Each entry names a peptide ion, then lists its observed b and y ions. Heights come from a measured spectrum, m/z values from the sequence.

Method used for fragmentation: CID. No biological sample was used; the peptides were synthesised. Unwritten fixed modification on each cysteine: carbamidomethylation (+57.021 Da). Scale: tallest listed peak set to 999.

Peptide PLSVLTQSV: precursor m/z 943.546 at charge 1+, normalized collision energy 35
  298.176,90 = b3
  333.177,30 = y3
  397.245,210 = b4
  434.225,60 = y4
  510.329,559 = b5
  547.309,280 = y5
  611.376,440 = b6
  646.377,100 = y6
  733.409,120 = y7
  739.435,999 = b7
  826.467,769 = b8

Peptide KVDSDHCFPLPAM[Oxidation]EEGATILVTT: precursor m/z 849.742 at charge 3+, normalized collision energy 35
  600.279,170 = b10^2
  757.842,10 = b13^2
  822.363,40 = b14^2
  886.885,30 = b15^2
  950.914,20 = b17^2
  989.415,20 = b8
  1001.984,50 = y18^2
  1057.980,230 = b19^2
  1059.498,70 = y19^2
  1114.522,400 = b20^2
  1164.056,999 = b21^2
  1199.551,30 = b10
  1214.580,100 = b22^2
  1348.667,40 = y13

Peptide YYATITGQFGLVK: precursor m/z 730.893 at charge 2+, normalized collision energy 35
  246.181,20 = y2
  327.134,130 = b2
  359.265,20 = y3
  398.171,80 = b3
  416.287,60 = y4
  481.787,80 = y9^2
  499.219,90 = b4
  563.355,90 = y5
  567.830,50 = y11^2
  612.303,180 = b5
  649.361,20 = y12^2
  691.414,60 = y6
  713.350,120 = b6
  748.435,450 = y7
  849.483,999 = y8
  898.430,30 = b8
  962.567,250 = y9
  1045.499,40 = b9
  1063.615,270 = y10
  1102.520,30 = b10
  1134.652,350 = y11
  1215.604,40 = b11
  1297.715,20 = y12
  1314.673,80 = b12

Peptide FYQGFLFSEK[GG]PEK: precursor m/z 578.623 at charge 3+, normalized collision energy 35
  276.155,10 = y2
  308.177,30 = y4^2
  311.139,220 = b2
  372.698,20 = y5^2
  373.208,280 = y3
  416.214,170 = y6^2
  439.198,100 = b3
  489.748,230 = y7^2
  496.219,40 = b4
  546.290,100 = y8^2
  615.346,150 = y4
  619.824,50 = y9^2
  643.287,80 = b5
  648.335,629 = y10^2
  681.330,40 = b10^2
  712.364,999 = y11^2
  729.856,20 = b11^2
  744.389,110 = y5
  756.372,170 = b6
  793.896,330 = y12^2
  831.421,280 = y6
  903.440,50 = b7
  978.489,100 = y7
  990.472,10 = b8
  1091.573,20 = y8

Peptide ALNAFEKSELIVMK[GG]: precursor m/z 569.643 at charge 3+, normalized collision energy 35
  185.128,80 = b2
  246.136,30 = y3^2
  261.156,689 = y1
  299.171,60 = b3
  302.678,70 = y4^2
  359.220,90 = y5^2
  370.208,80 = b4
  387.711,20 = b7^2
  392.196,999 = y2
  423.741,30 = y6^2
  431.227,30 = b8^2
  467.257,50 = y7^2
  491.265,939 = y3
  495.748,260 = b9^2
  517.277,130 = b5
  531.305,140 = y8^2
  552.290,649 = b10^2
  595.826,80 = y9^2
  604.349,340 = y4
  608.832,829 = b11^2
  646.320,70 = b6
  658.366,969 = b12^2
  669.360,300 = y10^2
  704.879,250 = y11^2
  717.433,150 = y5
  723.887,410 = b13^2
  761.900,709 = y12^2
  774.414,50 = b7
  818.442,30 = y13^2
  846.475,20 = y6
  861.446,40 = b8
  933.507,10 = y7
  990.489,110 = b9
  1103.573,250 = b10
  1216.657,60 = b11

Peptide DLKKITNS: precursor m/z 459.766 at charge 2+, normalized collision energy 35
  220.093,20 = y2
  229.118,60 = b2
  321.140,20 = y3
  345.711,120 = y6^2
  350.224,30 = b6^2
  402.253,999 = y7^2
  407.245,40 = b7^2
  434.225,30 = y4
  485.308,10 = b4
  562.320,130 = y5
  598.392,40 = b5
  690.414,170 = y6
  699.440,40 = b6

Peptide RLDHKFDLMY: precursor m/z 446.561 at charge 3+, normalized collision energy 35
  182.081,338 = y1
  313.122,44 = y2
  325.690,29 = b5^2
  385.219,44 = b3
  456.738,44 = b7^2
  477.231,29 = y7^2
  513.280,176 = b8^2
  522.278,73 = b4
  541.233,73 = y4
  578.800,999 = b9^2

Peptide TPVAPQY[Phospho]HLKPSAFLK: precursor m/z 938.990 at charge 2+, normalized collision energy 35
  298.176,10 = b3
  369.213,40 = b4
  407.265,30 = y3
  452.287,10 = y8^2
  478.302,20 = y4
  544.252,10 = b9^2
  565.334,20 = y5
  594.325,20 = b6
  608.300,10 = b10^2
  642.331,40 = y10^2
  656.826,20 = b11^2
  662.387,500 = y6
  700.342,30 = b12^2
  706.360,20 = y11^2
  735.861,30 = b13^2
  754.887,360 = y12^2
  790.482,999 = y7
  809.395,70 = b14^2
  837.354,50 = b7
  839.939,629 = y14^2
  865.937,390 = b15^2
  888.466,90 = y15^2
  903.566,90 = y8
  974.413,40 = b8
  1040.625,100 = y9
  1087.497,110 = b9
  1215.592,180 = b10
  1283.655,60 = y10
  1399.677,30 = b12
  1411.713,20 = y11
  1470.714,20 = b13
  1508.766,180 = y12
  1579.803,30 = y13
  1617.782,20 = b14

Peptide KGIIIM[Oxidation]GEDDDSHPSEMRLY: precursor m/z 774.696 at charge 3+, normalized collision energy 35
  295.165,10 = y2
  299.208,30 = b3
  356.178,20 = y5^2
  412.292,70 = b4
  448.221,70 = y7^2
  451.266,30 = y3
  487.255,10 = b9^2
  516.750,40 = y8^2
  525.376,60 = b5
  560.266,200 = y9^2
  582.307,150 = y4
  602.282,30 = b11^2
  617.780,60 = y10^2
  645.798,40 = b12^2
  672.411,40 = b6
  675.293,230 = y11^2
  711.349,130 = y5
  714.327,380 = b13^2
  729.433,20 = b7
  732.807,50 = y12^2
  762.854,100 = b14^2
  797.328,20 = y13^2
  798.381,70 = y6
  806.370,20 = b15^2
  825.839,140 = y14^2
  858.475,30 = b8
  870.891,80 = b16^2
  895.434,999 = y7
  899.356,130 = y15^2
  936.411,30 = b17^2
  955.898,180 = y16^2
  973.502,30 = b9
  1012.440,190 = y17^2
  1014.462,40 = b18^2
  1032.493,50 = y8
  1068.982,80 = y18^2
  1071.004,50 = b19^2
  1088.529,100 = b10
  1097.493,180 = y19^2
  1119.525,40 = y9
  1203.556,180 = b11
  1290.588,110 = b12
  1427.647,20 = b13

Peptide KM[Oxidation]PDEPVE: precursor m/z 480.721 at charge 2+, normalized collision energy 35
  148.060,230 = y1
  247.129,30 = y2
  276.138,160 = b2
  344.182,290 = y3
  357.660,230 = b6^2
  407.194,410 = b7^2
  473.224,50 = y4
  488.217,40 = b4
  617.260,300 = b5
  685.304,200 = y6
  714.313,50 = b6
  813.381,999 = b7

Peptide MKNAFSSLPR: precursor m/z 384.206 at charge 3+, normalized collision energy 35
  130.575,107 = b2^2
  175.119,178 = y1
  236.648,178 = y4^2
  260.143,178 = b2
  272.172,999 = y2
  280.164,428 = y5^2
  296.649,963 = b5^2
  340.165,357 = b6^2
  353.698,71 = y6^2
  374.186,250 = b3
  385.256,36 = y3
  440.223,214 = b8^2
  445.223,71 = b4
  446.238,71 = y8^2
  472.288,749 = y4
  488.750,36 = b9^2
  510.285,678 = y9^2
  559.320,963 = y5
  592.291,285 = b5
  679.323,107 = b6

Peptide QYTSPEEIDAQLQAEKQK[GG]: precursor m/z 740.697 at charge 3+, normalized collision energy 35
  261.156,90 = y1
  292.129,20 = b2
  359.198,20 = y5^2
  389.214,50 = y2
  423.227,20 = y6^2
  480.209,50 = b4
  517.309,120 = y3
  543.799,20 = y8^2
  579.317,70 = y9^2
  636.831,120 = y10^2
  646.352,110 = y4
  693.373,110 = y11^2
  717.389,190 = y5
  757.894,50 = y12^2
  822.415,40 = y13^2
  835.347,10 = b7
  845.448,110 = y6
  870.942,999 = y14^2
  914.458,140 = y15^2
  916.439,10 = b16^2
  948.431,10 = b8
  958.532,70 = y7
  964.982,210 = y16^2
  980.468,50 = b17^2
  1046.513,50 = y17^2